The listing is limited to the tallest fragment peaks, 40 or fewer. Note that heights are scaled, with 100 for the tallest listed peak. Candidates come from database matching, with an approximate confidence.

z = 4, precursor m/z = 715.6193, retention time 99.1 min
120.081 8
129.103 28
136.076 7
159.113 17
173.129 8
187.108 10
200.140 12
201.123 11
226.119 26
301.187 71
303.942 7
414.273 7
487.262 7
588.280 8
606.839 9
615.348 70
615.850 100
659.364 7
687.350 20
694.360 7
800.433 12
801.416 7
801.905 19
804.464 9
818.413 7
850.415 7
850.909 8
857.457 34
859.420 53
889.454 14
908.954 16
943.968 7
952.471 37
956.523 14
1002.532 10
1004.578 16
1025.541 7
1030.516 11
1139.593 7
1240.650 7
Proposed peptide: KLGC(+57.02)EVLGVSVDSQFTHLAW(+31.99)INTPR
Estimated probability: 0.85
Close rivals: -
Modifications: carbamidomethylation on C4 and dioxidation on W20
Chemical formula: C126H199N35O39S
Bond coverage: 15 of 24
Protein: Peroxiredoxin-2 (Prdx2, Q61171)
Species: Mus musculus
Measured neutral mass: 2858.448 Da
Stretches of unproven order: K1-E5, S13-Q14, W20-I21, N22-R25
Peaks accounted for: immonium F (120.081) | internal-VS-CO (159.113) | internal-VS (187.108) | y4+ (487.262) | b5+ (588.280) | b6+ (687.350) | y11++ (694.360) | b7+ (800.433) | y13++ (801.905) | y6+ (818.413) | y14-H2O++ (850.415) | y14-NH3++ (850.909) | b8+ (857.457) | y14++ (859.420) | y7+ (889.454) | y15++ (908.954) | y16++ (952.471) | b9+ (956.523) | y8+ (1002.532) | b10-H2O+ (1025.541) | y18++ (1030.516) | y9+ (1139.593) | y10+ (1240.650)

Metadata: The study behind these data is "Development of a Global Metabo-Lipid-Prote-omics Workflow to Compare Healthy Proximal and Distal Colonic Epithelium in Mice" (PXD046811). The sample was sourced from Mus musculus. Experimental condition: genotype: wild type; health: healthy. The sample was digested using trypsin. Instrument and fragmentation method: Q Exactive HF-X, HCD.